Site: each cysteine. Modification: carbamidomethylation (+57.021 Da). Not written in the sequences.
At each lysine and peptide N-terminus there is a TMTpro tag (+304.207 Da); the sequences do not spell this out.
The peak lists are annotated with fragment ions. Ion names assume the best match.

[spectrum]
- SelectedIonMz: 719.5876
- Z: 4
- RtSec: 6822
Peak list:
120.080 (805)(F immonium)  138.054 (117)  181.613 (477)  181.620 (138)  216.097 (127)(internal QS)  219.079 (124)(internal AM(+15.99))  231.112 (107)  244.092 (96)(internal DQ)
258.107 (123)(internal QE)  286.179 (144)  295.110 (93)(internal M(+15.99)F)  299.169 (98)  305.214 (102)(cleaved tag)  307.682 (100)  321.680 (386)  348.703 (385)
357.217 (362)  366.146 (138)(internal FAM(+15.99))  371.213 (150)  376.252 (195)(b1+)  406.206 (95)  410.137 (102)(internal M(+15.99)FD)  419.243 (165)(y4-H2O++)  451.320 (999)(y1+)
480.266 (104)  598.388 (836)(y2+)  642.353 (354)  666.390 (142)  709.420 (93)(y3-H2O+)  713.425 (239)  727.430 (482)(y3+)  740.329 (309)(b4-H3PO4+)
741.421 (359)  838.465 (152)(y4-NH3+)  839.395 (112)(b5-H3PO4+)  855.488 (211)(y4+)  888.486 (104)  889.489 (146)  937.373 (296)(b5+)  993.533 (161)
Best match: AT(+79.97)S(+79.97)NVFAM(+15.99)FDQSQIQEFK
Conf.: probable, 90%
Formula: C109[13C]14H191N25[15N]4O43P2S
Calculated monoisotopic mass: 2874.3198 Da
Precursor mass error: +0.5 ppm
Backbone bonds with an ion: 6 of 17
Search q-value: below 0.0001
Precursor neutral mass: 2874.321 Da

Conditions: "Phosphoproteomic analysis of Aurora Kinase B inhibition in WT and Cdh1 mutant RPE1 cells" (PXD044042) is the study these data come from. The sample originates from Homo sapiens. Recorded for this sample: strain: RPE1; material: cells; tmt mix: wild type and Cdh1 mutant, barasertib and untreated. Proteolysis was carried out with trypsin. Peptides were fragmented with HCD and the spectra were recorded on Orbitrap Eclipse.